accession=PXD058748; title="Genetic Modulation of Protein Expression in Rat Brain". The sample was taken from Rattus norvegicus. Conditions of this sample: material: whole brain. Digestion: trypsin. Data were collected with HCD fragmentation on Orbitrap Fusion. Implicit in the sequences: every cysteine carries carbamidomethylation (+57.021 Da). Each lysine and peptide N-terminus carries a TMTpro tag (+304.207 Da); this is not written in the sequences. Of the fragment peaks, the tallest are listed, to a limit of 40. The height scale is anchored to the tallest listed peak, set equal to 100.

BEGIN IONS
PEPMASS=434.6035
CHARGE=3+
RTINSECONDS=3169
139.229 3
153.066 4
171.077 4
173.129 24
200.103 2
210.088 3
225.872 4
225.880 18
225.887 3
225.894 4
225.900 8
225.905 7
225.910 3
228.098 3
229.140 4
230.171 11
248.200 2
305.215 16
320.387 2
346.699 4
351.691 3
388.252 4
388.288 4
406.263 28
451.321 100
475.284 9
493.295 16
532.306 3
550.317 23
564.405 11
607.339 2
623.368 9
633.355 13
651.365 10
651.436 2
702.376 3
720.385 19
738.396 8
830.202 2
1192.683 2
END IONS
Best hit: TSGTSLK
Estimated confidence: likely
Not ruled out: TSGTSIK (unlikely)
Fragment annotation, taking the likeliest candidate: 451.321 [y1] | 564.405 [y2] | 651.436 [y3] | 406.263 [b1] | 493.295 [b2] | 550.317 [b3] | 651.365 [b4] | 738.396 [b5] | 475.284 [b2-H2O] | 532.306 [b3-H2O] | 633.355 [b4-H2O] | 720.385 [b5-H2O] | 623.368 [a4] | 305.215 [intact tag]